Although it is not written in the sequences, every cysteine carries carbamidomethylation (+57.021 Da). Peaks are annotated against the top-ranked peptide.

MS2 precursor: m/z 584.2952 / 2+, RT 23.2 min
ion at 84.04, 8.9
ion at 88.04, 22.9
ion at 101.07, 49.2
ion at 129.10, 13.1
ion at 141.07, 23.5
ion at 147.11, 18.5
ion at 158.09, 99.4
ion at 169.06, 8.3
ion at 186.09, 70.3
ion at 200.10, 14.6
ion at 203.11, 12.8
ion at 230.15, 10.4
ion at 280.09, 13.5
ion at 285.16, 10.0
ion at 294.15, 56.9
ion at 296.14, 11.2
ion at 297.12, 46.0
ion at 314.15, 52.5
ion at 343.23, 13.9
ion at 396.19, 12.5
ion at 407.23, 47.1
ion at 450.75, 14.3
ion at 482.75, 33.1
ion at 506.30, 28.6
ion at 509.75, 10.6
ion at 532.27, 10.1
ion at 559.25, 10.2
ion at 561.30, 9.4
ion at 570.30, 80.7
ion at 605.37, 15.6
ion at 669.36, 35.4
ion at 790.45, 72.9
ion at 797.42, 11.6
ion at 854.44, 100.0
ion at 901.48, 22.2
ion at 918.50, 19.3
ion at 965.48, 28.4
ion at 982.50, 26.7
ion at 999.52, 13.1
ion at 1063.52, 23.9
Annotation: y1 +K = 147.11, y2 +M[Oxidation] = 294.15, y3 +L = 407.23, y4 +Y = 570.30, y5 +V = 669.36, y6 +Q = 797.42, y7 +G = 854.44, y8 +Q = 982.50, b2 +NA = 186.09, b3 +Q = 314.15, y1-H2O = 129.10, y2-CH4SO = 230.15, y3-CH4SO = 343.23, y4-CH4SO = 506.30, y5-CH4SO = 605.37, y7-CH4SO = 790.45, y8-CH4SO = 918.50, y8-NH3 = 965.48, b2-NH3 = 169.06, b3-H2O = 296.14, b3-NH3 = 297.12, a2 = 158.09, AQ internal = 200.10, GQV internal = 285.16, imm. Q-NH3 = 84.04, imm. Q = 101.07
Interpretation: NAQGQVYLM[Oxidation]K
ID confidence: almost certain
Modified residues: oxidation on M9 | Formula: C50H82N14O16S | Calculated monoisotopic mass: 1166.5754 Da | Intensity explained: 80% | Bonds covered: 8 of 9 | Observed mass: 1166.576 Da | Order not shown by the fragments: N1-A2

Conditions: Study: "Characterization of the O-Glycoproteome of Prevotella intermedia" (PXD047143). This one is from Prevotella intermedia ATCC 25611 = DSM 20706. Conditions of this sample: strain: ATCC 25611. For digestion, trypsin was used. The instrument in this experiment was Orbitrap Fusion Lumos.